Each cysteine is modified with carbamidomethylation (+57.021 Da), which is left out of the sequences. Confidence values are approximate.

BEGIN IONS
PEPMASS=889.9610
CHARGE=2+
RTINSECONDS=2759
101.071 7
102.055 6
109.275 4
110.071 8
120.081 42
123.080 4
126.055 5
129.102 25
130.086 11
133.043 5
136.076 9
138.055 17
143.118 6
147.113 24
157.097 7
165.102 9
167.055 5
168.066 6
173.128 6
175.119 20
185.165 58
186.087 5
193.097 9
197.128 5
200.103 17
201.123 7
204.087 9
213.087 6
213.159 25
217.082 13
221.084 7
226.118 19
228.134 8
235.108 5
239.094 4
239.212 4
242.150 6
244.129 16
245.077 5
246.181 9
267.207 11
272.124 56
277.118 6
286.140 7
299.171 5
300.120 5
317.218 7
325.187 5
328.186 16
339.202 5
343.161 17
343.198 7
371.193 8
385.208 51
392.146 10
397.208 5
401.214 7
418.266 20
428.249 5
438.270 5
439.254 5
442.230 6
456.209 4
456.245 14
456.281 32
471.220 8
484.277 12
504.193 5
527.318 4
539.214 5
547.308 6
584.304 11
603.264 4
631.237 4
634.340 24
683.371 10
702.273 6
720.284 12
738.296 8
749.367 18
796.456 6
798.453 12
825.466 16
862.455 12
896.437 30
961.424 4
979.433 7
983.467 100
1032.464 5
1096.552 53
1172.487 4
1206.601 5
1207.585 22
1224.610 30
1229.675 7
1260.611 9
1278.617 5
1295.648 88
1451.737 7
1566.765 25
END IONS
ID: LVDGVAQISFDSETAVK [almost certain, 99%]
Mods: none | Elemental formula: C78H127N19O28 | Intensity explained: 68% | Bond coverage: 15 of 16
Assignments: 101.071 Imm-Q; 102.055 Imm-E; 120.081 Imm-F; 129.102 y1-18; 130.086 y1-17; 147.113 y1; 157.097 int(GV); 173.128 int(IS-28); 185.165 a2; 200.103 int(AQ); 201.123 int(IS); 213.159 b2; 217.082 int(SE); 228.134 int(GVA); 235.108 int(SF); 242.150 int(QI); 246.181 y2; 272.124 int(VDG); 299.171 int(VAQ); 317.218 y3; 328.186 b3; 343.161 int(DGVA); 371.193 int(VDGV); 385.208 b4; 418.266 y4; 456.281 a5; 484.277 b5; 547.308 y5; 634.340 y6; 683.371 b7; 749.367 y7; 796.456 b8; 896.437 y8; 983.467 y9; 1096.552 y10; 1206.601 y11-18; 1207.585 y11-17; 1224.610 y11; 1278.617 y12-17; 1295.648 y12; 1451.737 y14; 1566.765 y15

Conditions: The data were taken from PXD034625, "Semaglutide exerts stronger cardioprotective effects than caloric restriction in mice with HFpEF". Sample origin: Mus musculus. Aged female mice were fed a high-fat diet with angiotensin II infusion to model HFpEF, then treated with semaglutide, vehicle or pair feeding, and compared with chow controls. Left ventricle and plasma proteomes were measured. Recorded for this sample: material: blood plasma. The peptides result from digestion with trypsin. Acquired with HCD fragmentation.